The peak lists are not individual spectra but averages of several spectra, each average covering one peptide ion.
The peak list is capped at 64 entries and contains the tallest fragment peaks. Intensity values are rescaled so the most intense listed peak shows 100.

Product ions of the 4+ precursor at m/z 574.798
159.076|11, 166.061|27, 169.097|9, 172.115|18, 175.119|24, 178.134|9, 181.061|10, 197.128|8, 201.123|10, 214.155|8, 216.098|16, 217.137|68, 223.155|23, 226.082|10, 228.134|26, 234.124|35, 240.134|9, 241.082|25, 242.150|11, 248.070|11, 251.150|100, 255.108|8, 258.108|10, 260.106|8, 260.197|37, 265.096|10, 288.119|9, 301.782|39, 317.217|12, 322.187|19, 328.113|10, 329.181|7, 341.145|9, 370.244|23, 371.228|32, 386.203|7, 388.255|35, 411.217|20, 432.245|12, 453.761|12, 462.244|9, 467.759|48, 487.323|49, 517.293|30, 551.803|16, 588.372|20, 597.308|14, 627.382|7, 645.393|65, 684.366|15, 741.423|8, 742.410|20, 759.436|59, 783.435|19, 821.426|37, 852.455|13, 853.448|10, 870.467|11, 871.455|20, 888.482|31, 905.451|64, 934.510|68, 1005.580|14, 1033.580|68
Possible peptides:
* LHAVRDELVC(+57.02)SQENGTVQIK, 99%
Calculated mass: 2295.1641 Da; Bonds covered: 13 of 19; Protein match: Exoribonuclease 2 (rnb, P30850); Protein positions: 594-613; Protein's organism: Escherichia coli; Stretches of unproven order: L1-H2, V4-E7, S11-Q12, I19-K20
Peak assignments: 159.076 internal GT, 201.123 internal TV, 214.155 internal QI-CO, 216.098 internal SQ, 223.155 a2, 228.134 internal VQ, 242.150 internal QI, 248.070 internal C(+57.02)S, 251.150 b2, 258.108 internal QE, 260.106 internal VC(+57.02), 260.197 y2, 322.187 b3, 329.181 internal TVQ, 370.244 y3-H2O, 371.228 y3-NH3, 386.203 internal GTVQ, 388.255 y3, 411.217 b7^2, 467.759 b8^2, 487.323 y4, 517.293 b9^2, 588.372 y5, 597.308 b10^2, 627.382 y6-H2O, 645.393 y6, 741.423 y7-H2O, 742.410 y7-NH3, 759.436 y7, 821.426 b7, 870.467 y8-H2O, 871.455 y8-NH3, 888.482 y8, 934.510 b8, 1005.580 a9, 1033.580 b9

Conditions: Biological source: Escherichia coli. Fragmentation technique: HCD.